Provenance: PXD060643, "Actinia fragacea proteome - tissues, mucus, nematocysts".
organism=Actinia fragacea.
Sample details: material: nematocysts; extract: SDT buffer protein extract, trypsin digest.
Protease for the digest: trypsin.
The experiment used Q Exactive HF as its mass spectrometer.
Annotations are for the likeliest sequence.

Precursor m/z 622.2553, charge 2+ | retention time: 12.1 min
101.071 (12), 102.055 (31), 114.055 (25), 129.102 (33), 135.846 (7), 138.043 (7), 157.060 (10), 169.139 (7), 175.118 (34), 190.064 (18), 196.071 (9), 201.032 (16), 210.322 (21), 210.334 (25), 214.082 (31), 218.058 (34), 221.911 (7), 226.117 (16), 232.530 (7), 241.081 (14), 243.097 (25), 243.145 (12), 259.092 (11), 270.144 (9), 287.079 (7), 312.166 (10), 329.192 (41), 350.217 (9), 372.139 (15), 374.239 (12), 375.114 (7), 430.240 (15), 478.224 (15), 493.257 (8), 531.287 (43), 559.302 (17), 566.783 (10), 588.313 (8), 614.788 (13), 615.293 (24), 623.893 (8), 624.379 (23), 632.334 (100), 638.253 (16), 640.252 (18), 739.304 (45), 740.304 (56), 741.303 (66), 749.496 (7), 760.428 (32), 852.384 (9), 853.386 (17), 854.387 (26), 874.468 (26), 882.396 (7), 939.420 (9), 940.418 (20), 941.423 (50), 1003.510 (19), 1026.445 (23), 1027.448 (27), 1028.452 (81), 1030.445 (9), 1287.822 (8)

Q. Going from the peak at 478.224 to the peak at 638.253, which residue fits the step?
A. The residue mass of cysteine (C) with carbamidomethylation is 160.031, which matches the gap of 160.029.

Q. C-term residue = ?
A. R (arginine).

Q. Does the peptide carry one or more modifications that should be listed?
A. Yes. What should be reported: carbamidomethylation on C2 and carbamidomethylation on C7.

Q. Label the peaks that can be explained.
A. 175.12 (y1+); 478.22 (y4+); 638.25 (y5+); 739.30 (y6+); 852.38 (y7+); 939.42 (y8+); 1026.45 (y9+); 218.06 (b2+); 287.08 (b3-H2O+); 190.06 (a2+); 102.06 (immonium E); 1027.45 (y9+ isotope)

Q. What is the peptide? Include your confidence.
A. GC(+57.02)SSITC(+57.02)SSER
Confidence: 0.99

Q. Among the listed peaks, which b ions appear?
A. b2.

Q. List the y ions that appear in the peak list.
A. y1, y4, y5, y6, y7, y8 and y9.

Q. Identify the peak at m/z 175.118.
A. m/z 175.118 corresponds to y1+, i.e. the last residue (R), charge 1+.

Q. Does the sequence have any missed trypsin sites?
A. No missed cleavages.